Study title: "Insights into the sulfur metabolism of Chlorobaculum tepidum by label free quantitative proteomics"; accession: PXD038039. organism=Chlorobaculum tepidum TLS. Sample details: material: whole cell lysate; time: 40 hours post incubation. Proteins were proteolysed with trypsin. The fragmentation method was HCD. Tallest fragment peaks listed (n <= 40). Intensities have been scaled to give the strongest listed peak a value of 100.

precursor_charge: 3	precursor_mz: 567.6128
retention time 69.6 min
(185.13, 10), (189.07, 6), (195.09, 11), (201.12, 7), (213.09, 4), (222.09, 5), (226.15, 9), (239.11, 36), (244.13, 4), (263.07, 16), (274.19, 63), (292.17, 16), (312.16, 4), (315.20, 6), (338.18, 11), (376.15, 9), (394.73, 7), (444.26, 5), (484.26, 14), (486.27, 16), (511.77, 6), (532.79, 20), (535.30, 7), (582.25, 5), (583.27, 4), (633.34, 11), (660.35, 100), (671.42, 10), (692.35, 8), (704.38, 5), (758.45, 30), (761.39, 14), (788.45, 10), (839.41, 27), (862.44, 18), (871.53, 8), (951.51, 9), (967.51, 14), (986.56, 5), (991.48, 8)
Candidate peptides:
#1 THVEDKETGAFPDVR: 0.99
Modifications: none | Calculated monoisotopic mass: 1699.8166 Da | Error: +0.0 ppm | Explained intensity: 33% | Bonds covered: 10 of 14 | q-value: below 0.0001
Fragment matches: 274.19 y2+, 239.11 b2+, 862.44 y8+, 486.27 y4+, 761.39 y7+, 338.18 b3+, 633.34 y5+, 991.48 y9+, 704.38 y6+, 582.25 b5+, 312.16 internal PDV
Probably co-isolated: M[Oxidation]DLSSLRPAK, charge 2, m/z 567.30; its peaks: 263.07 b2+, 315.20 y3+, 376.15 b3+, 671.42 y6+, 758.45 y7+, 871.53 y8+, 986.56 y9+